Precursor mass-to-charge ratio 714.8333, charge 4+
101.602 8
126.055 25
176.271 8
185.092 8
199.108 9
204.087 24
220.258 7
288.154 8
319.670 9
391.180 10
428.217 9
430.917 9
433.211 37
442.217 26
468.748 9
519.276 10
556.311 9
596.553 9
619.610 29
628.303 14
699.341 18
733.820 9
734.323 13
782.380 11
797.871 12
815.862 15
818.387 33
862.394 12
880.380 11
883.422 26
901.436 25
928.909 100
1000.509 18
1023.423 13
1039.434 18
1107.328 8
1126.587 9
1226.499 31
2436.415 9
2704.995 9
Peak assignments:
mz,ion
185.092,int(PS)
391.180,y3
428.217,int(KPSD)
442.217,b8-H2O 2+
519.276,y4
556.311,int(PSDKK)
619.610,y16 3+
628.303,b5
699.341,b6
782.380,b7-H2O
815.862,y14 2+
818.387,y7
880.380,y15 2+
883.422,b8-H2O
901.436,b8
928.909,y16 2+
1000.509,b9
Sequence: ERVDQATTVPEDESSEHKPSDKKED
Confidence: strong
Mods: none | Chemical formula: C116H186N34O50 | Precursor mass error: -0.6 ppm | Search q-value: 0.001 | Measured neutral mass: 2855.304 Da | Residues whose order the peaks leave open: E1-Q5, D12-K18, P19-D21, K23-D25

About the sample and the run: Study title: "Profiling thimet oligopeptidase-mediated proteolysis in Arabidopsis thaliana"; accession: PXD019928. Sampled organism(s): Arabidopsis thaliana. Label-free peptidomics compares the endogenous leaf peptidome of wild-type Arabidopsis (Col-0) with a top1top2 thimet oligopeptidase double knockout to find putative TOP substrates in vivo. Three biological replicates per genotype were grown for 6 weeks and leaves harvested. Leaves ground in liquid N2, extracted with 10% TCA in acetone; peptides isolated by SCX SPE, desalted on C18; nanoLC on HSS T3 C18, 5-40% acetonitrile gradient; Q Exactive HF-X positive mode, top-20 DDA HCD. Conditions of this sample: strain: Col-0; material: leaf (rosette); time: 6 weeks; extract: TCA/acetone extract, SCX peptide enrichment. Enzyme: trypsin. Instrument for these spectra: Q Exactive HF-X.